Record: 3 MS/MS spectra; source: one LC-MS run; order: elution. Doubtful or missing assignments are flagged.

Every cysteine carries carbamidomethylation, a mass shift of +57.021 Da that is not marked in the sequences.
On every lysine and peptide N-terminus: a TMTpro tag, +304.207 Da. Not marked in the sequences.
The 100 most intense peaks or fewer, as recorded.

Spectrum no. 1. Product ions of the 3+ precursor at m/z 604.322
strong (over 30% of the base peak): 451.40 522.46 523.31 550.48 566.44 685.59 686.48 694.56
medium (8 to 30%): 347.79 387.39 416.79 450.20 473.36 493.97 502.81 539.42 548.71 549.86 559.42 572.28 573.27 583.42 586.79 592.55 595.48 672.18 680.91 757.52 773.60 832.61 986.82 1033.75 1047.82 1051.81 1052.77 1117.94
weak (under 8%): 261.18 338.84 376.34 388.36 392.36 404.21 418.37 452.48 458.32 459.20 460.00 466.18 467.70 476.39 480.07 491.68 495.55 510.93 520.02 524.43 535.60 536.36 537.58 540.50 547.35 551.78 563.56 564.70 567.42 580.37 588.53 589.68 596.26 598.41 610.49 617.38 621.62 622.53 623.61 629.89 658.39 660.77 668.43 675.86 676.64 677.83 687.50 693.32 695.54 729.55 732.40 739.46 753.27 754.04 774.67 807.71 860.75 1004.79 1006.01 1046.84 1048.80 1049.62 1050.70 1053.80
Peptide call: no confident match

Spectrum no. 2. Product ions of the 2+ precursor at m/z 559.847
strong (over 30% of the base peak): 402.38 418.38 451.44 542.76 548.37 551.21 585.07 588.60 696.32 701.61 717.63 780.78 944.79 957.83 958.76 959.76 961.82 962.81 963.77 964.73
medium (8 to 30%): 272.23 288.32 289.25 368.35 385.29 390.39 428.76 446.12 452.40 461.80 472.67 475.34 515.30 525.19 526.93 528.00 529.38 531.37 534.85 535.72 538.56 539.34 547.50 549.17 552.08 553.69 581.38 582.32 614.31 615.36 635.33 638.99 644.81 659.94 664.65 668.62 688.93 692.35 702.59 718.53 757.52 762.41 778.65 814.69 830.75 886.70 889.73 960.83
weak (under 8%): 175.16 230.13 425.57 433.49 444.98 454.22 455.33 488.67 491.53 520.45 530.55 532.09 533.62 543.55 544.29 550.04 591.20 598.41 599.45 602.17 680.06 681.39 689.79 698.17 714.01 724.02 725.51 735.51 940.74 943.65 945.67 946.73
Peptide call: VLAELNR (outside chance); or LLIDQGR (outside chance); or ILVAENR (outside chance)
Fragment matches (best match):
- y1, 175.16
- y3, 402.38
- y4, 531.37
- b3, 588.60
- b4, 717.63
- b5, 830.75
- b6, 944.79
- p-H2O^2+, 551.21
- b4 isotope, 718.53
- b6 isotope, 945.67

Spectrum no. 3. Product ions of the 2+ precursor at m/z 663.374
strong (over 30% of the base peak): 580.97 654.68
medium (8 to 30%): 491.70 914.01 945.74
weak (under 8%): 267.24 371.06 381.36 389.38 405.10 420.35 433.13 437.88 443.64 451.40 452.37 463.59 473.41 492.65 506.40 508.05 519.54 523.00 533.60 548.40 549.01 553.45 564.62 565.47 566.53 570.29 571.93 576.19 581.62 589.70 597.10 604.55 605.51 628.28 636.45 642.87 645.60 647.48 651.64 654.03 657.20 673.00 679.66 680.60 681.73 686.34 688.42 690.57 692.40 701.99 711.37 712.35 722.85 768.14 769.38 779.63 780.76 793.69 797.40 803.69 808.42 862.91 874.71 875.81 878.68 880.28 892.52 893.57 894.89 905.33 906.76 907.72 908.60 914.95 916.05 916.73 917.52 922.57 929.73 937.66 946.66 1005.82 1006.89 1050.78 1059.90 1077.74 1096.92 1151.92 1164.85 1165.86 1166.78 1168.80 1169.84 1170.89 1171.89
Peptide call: DLFQELTR (favoured)
Fragment matches:
- y3, 389.38
- y7, 906.76
- b1, 420.35
- b2, 533.60
- b3, 680.60
- b5, 937.66
- p-H2O^2+, 654.68
- b3 isotope, 681.73
- y7 isotope, 907.72

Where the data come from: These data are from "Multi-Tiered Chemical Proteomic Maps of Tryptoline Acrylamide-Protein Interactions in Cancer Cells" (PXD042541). organism=Homo sapiens. Sample conditions: strain: Ramos; material: cells. Digestion: trypsin. Dissociation method: CID. Fragments were measured at unit resolution, so match them within 0.5 m/z.